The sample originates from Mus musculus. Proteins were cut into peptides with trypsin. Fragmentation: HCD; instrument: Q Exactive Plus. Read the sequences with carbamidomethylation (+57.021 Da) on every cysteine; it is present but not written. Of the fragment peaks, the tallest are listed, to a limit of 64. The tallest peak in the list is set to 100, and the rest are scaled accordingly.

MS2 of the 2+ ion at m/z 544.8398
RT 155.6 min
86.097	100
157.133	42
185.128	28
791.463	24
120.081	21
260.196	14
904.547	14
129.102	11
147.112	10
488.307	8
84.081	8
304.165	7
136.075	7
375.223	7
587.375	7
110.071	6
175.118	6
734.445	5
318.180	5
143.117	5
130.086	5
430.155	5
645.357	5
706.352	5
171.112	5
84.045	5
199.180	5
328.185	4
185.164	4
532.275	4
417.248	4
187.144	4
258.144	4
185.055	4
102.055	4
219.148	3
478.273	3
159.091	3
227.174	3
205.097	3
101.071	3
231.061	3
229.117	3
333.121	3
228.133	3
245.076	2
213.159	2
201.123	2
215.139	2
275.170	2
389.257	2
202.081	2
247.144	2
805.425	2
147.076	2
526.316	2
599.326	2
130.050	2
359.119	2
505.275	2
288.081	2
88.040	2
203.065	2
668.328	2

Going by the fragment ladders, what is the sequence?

Precursor m/z 544.8398 at 2+ works out to 1087.665 Da neutral mass.

y ions, from the C-terminus, starting at water plus a proton (19.018):
y1 147.112: +128.094 = K
y2 260.196: +113.084 = L/I
y3 375.223: +115.027 = D
y4 488.307: +113.084 = L/I
y5 587.375: +99.068 = V
y6 734.445: +147.070 = F
y7 791.463: +57.018 = G
y8 904.547: +113.084 = L/I
Subtract the last y ion from the whole peptide (MH+): 184.13 = a gap (could be A + L/I, in either order)

Sequence with mass gaps: [gap 184.13]LGFVLDLK. I and L are not distinguished.

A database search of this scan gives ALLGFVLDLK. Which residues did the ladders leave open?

184.13 Da is AL, whose residues add up to 184.121.
Whole peptide: calculated 1087.664 Da, measured 1087.665.

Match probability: 99%
Fragment ions:
y1 147.11
y2 260.20
y3 375.22
y4 488.31
y5 587.38
y6 734.45
y7 791.46
y8 904.55
b2 185.13
y1-H2O 129.10
y1-NH3 130.09
a2 157.13
internal-LG-CO 143.12
internal-LG 171.11
internal-VL-CO 185.16
internal-LL-CO 199.18
internal-LD-CO 201.12
internal-GF 205.10
internal-VL 213.16
internal-FV-CO 219.15
internal-LL 227.17
internal-LD 229.12
internal-FV 247.14
internal-GFV 304.17
internal-LGF 318.18
internal-VLD 328.19
internal-LGFV 417.25
imm(K-NH3) 84.08
imm(L/I) 86.10
imm(D) 88.04
imm(F) 120.08